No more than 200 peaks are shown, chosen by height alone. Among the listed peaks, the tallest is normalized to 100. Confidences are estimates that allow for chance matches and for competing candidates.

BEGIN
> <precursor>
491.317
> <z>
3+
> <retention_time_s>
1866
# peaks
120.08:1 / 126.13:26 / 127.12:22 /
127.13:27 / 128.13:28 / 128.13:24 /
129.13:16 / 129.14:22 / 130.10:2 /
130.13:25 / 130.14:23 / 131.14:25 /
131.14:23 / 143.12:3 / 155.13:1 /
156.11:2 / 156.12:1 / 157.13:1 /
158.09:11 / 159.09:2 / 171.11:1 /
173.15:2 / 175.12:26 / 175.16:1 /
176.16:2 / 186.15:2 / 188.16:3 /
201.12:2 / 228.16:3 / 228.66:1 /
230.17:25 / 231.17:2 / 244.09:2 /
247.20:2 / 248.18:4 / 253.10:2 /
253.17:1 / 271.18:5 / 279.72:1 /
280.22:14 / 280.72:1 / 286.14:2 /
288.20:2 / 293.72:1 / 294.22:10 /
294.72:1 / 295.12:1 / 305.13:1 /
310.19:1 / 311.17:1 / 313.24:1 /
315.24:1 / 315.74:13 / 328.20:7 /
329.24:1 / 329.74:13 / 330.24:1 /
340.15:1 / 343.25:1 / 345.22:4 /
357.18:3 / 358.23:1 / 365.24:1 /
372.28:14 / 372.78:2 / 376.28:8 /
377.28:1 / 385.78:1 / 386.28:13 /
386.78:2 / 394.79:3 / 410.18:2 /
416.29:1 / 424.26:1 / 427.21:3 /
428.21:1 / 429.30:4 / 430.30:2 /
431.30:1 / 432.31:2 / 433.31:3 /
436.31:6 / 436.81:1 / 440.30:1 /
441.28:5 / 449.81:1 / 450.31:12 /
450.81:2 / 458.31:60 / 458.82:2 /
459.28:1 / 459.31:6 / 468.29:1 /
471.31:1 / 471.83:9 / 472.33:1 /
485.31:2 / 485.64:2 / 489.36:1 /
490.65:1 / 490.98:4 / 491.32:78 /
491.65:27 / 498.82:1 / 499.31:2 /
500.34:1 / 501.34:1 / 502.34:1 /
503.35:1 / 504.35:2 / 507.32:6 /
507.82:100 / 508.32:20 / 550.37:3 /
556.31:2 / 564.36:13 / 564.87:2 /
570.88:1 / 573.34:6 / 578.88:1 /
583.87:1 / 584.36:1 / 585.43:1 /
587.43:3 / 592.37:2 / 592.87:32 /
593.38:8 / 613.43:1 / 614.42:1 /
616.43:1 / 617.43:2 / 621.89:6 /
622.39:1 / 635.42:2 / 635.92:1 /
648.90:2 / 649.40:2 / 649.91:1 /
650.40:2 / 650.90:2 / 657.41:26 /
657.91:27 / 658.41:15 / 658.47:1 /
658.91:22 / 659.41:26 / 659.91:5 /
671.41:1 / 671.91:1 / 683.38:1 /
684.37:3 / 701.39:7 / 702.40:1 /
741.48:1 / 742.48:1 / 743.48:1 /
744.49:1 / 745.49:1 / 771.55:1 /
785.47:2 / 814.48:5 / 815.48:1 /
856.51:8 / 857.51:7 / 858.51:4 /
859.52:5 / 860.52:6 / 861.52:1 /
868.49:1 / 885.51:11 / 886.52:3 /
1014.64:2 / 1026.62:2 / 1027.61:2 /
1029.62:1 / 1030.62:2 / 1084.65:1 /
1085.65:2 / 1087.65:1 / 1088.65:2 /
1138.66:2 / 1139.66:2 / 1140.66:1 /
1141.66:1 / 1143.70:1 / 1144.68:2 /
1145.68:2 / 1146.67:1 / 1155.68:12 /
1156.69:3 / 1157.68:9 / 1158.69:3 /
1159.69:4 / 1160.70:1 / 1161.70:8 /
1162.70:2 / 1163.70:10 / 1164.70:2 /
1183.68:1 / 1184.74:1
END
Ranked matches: {"(+229.16)-K(+229.16)ALQDLGLR": "firm"}
Modifications: a TMT 6/10/11-plex tag on the N-terminus and a TMT 6/10/11-plex tag on K1; Formula: C60[13C]8H120N16[15N]2O17; Calculated monoisotopic mass: 1470.9288 Da; Bonds covered: 8 of 8; Precursor neutral mass: 1470.929 Da
Matched peaks: y1 175.12 | y2 288.20 | y3 345.22 | y4 458.31 | y5 573.34 | y6 701.39 | y7 814.48 | y8 885.51 | b1 587.43 | b1^2 294.22 | b2 658.47 | b2^2 329.74 | b3 771.55 | b3^2 386.28 | b4^2 450.31 | b5 1014.64 | b5^2 507.82 | b6^2 564.36 | b7 1184.74 | b7^2 592.87 | y1-NH3 158.09 | y2-NH3 271.18 | y3-NH3 328.20 | y4-H2O 440.30 | y4-NH3 441.28 | y5-NH3 556.31 | y6-H2O 683.38 | y6-NH3 684.37 | y8-NH3 868.49 | b5-H2O^2 498.82 | b5-NH3^2 499.31 | b7-H2O^2 583.87 | b7-NH3^2 584.36 | p-H2O^3 485.31 | p^3 491.32 | int. LG-CO 143.12 | int. LG 171.11 | int. QD 244.09 | int. DLG 286.14 | int. LQD 357.18 | int. ALQD 428.21 | tag ion 230.17 | tag reporter 126.13 | tag reporter 127.12 | tag reporter 127.13 | tag reporter 128.13 | tag reporter 128.13 | tag reporter 129.13 | tag reporter 129.14 | tag reporter 130.13 | tag reporter 130.14 | tag reporter 131.14 | tag reporter 131.14 | tag ion isotope 231.17 | b1^2 isotope 294.72 | b2^2 isotope 330.24 | b3^2 isotope 386.78 | b4^2 isotope 450.81 | y4 isotope 459.31 | p^3 isotope 491.65 | b5^2 isotope 508.32 | b6^2 isotope 564.87 | b7^2 isotope 593.38 | y6 isotope 702.40 | y7 isotope 815.48 | y8 isotope 886.52

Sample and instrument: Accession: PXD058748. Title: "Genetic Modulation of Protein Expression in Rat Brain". This one is from Rattus norvegicus. Recorded for this sample: material: whole brain. Peptides were produced with trypsin as the protease. These are HCD spectra acquired on Orbitrap Fusion.